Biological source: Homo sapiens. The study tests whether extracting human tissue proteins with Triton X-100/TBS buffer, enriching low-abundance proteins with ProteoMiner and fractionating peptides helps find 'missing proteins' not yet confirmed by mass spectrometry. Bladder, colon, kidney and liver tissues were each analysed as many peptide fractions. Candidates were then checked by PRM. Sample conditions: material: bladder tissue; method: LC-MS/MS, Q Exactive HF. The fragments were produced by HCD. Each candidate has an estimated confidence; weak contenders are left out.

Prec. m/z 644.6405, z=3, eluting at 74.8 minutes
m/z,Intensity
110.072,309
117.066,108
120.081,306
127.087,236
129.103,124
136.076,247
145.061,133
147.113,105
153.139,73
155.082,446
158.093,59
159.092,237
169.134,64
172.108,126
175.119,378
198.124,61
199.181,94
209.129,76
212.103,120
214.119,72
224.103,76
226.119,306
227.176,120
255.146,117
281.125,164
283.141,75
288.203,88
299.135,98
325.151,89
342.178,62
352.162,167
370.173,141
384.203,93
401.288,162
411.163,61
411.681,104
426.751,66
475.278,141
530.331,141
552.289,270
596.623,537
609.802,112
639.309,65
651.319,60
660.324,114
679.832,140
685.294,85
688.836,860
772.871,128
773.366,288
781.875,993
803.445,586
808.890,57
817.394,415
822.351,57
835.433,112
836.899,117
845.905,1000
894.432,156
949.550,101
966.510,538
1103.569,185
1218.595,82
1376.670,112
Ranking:
1. SGPGAWGTDHYC[Carbamidomethyl]LELLR | confident, 99%
Modifications: carbamidomethylation on C12; Mass error: +0.0 ppm; Share of listed intensity explained: 84%; Source protein: NADH dehydrogenase (ubiquinone) complex I, assembly factor 6 (NDUFAF6, Q330K2); Location: 50-66; Organism: Homo sapiens; Precursor neutral mass: 1930.900 Da
Explained peaks: y14++ at 845.905 | y12++ at 781.875 | y11++ at 688.836 | y6 at 803.445 | y7 at 966.510 | y15+++ at 596.623 | GP internal at 155.082 | y13++ at 817.394 | y1 at 175.119 | imm. H at 110.072 | PGA internal at 226.119 | y12-NH3++ at 773.366 | y8++ at 552.289 | imm. Y at 136.076 | imm. W at 159.092 | GP-CO internal at 127.087 | y8 at 1103.569 | b5-H2O at 352.162 | b4-H2O at 281.125 | y3 at 401.288 | y15++ at 894.432 | b5 at 370.173 | y4 at 530.331 | y11-H2O++ at 679.832 | b2 at 145.061 | y12-H2O++ at 772.871 | GPG internal at 212.103 | LL internal at 227.176 | y14-H2O++ at 836.899 | y10++ at 660.324 | y11 at 1376.670 | y9++ at 609.802 | a2 at 117.066 | b4 at 299.135 | LL-CO internal at 199.181 | y2 at 288.203 | y9 at 1218.595 | b3-H2O at 224.103 | GPGA internal at 283.141 | a3 at 214.119 | a5 at 342.178 | GTDH internal at 411.163 | y10-H2O++ at 651.319 | y1-NH3 at 158.093